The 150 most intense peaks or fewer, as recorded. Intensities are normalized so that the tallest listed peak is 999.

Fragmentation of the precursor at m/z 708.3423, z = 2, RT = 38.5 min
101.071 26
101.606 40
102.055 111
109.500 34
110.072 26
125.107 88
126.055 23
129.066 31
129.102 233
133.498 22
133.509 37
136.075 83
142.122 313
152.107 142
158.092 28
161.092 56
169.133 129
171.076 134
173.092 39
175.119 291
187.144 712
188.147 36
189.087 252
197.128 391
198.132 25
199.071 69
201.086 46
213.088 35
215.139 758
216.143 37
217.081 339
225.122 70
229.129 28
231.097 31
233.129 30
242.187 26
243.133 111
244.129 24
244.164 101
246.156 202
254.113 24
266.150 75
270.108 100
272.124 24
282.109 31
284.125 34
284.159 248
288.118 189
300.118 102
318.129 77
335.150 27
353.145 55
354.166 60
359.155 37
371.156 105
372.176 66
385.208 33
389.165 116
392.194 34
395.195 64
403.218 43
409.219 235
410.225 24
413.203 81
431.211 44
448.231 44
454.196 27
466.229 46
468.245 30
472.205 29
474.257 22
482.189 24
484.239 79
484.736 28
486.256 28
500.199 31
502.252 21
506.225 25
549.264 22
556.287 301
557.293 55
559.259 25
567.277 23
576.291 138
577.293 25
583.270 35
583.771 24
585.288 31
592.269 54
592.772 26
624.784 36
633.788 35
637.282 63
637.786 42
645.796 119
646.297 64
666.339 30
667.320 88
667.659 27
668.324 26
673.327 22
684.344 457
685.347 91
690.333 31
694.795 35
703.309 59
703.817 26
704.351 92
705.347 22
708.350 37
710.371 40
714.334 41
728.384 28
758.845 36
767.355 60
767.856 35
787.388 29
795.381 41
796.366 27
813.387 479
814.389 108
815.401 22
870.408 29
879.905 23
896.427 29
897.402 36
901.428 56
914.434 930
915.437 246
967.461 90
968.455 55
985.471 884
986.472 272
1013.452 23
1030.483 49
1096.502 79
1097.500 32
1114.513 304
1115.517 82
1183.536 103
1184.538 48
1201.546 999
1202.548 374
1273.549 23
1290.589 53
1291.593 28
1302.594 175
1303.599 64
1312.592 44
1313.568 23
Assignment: LTSEATEQFYAR (0.99)
Elemental formula: C62H94N16O22
Calculated monoisotopic mass: 1414.6729 Da
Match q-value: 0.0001
Protein's organism: Moorella thermoacetica
Neutral mass: 1414.670 Da
Peak annotations:
101.07 Imm-Q
102.06 Imm-E
136.08 Imm-Y
158.09 y(1)-NH3
161.09 int. TS-CO
171.08 int. TS-H2O
173.09 int. AT
175.12 y(1)
187.14 a(2)
188.15 a(2)+i
189.09 int. TS
197.13 b(2)-H2O
198.13 b(2)-H2O+i
199.07 int. SE-H2O
201.09 int. EA
213.09 int. TE-H2O
215.14 b(2)
216.14 b(2)+i
217.08 int. SE
229.13 y(2)-NH3
231.10 int. TE
246.16 y(2)
270.11 int. SEA-H2O
284.16 b(3)-H2O
288.12 int. SEA
300.12 int. TSE-H2O
318.13 int. TSE
359.16 int. TEQ
389.17 int. TSEA
392.19 y(3)-NH3
403.22 a(4)
409.22 y(3)
410.23 y(3)+i
413.20 b(4)-H2O
431.21 b(4)
474.26 a(5)
484.24 b(5)-H2O
502.25 b(5)
506.23 int. TEQF
556.29 y(4)
557.29 y(4)+i
585.29 b(6)-H2O
592.27 y(10)-H2O²⁺
592.77 y(10)-H2O²⁺+i
667.32 y(5)-NH3
668.32 y(5)-NH3+i
684.34 y(5)
685.35 y(5)+i
714.33 b(7)-H2O
795.38 y(6)-H2O
796.37 y(6)-NH3
813.39 y(6)
814.39 y(6)+i
896.43 y(7)-H2O
897.40 y(7)-NH3
914.43 y(7)
915.44 y(7)+i
967.46 y(8)-H2O
985.47 y(8)
986.47 y(8)+i
1096.50 y(9)-H2O
1097.50 y(9)-H2O+i
1114.51 y(9)
1115.52 y(9)+i
1183.54 y(10)-H2O
1184.54 y(10)-H2O+i
1201.55 y(10)
1202.55 y(10)+i
1302.59 y(11)
1303.60 y(11)+i

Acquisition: The biological source of the sample is Moorella thermoacetica ATCC 39073. Conditions of this sample: strain: ATCC 39073; material: spores; treatment: sporulation at 55 °C; medium: meat liver agar; extract: total spore protein extract. Enzyme used for proteolysis: trypsin. Recorded with HCD fragmentation (instrument: Exactive Plus).